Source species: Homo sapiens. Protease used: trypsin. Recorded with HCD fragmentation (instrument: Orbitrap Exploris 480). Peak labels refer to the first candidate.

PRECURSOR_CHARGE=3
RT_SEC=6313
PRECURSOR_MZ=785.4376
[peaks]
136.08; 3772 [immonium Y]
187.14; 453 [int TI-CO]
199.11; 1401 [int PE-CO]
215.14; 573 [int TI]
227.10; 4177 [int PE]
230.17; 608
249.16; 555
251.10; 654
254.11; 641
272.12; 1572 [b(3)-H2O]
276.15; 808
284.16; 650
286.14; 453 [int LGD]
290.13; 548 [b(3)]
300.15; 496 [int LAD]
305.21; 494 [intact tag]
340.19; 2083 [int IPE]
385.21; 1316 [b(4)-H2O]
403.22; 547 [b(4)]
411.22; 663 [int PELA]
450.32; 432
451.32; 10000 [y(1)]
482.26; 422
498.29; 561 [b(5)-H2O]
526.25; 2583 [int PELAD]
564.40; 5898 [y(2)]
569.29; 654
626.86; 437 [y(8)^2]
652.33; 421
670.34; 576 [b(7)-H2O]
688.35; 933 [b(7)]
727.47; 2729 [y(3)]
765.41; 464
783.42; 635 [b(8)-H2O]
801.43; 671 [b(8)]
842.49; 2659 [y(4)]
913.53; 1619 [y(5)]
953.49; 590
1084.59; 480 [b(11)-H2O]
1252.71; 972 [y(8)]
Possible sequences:
- TSTILGDITSIPELADYIK[+304.2071]: 0.99
Formula: C100[13C]7H177N21[15N]2O35
Calculated monoisotopic mass: 2353.2953 Da
Error: -1.8 ppm
Explained intensity: 88%
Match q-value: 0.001
Species: Homo sapiens
Order taken from the database: T1-T3, L5-D7, T9-I11, P12-L14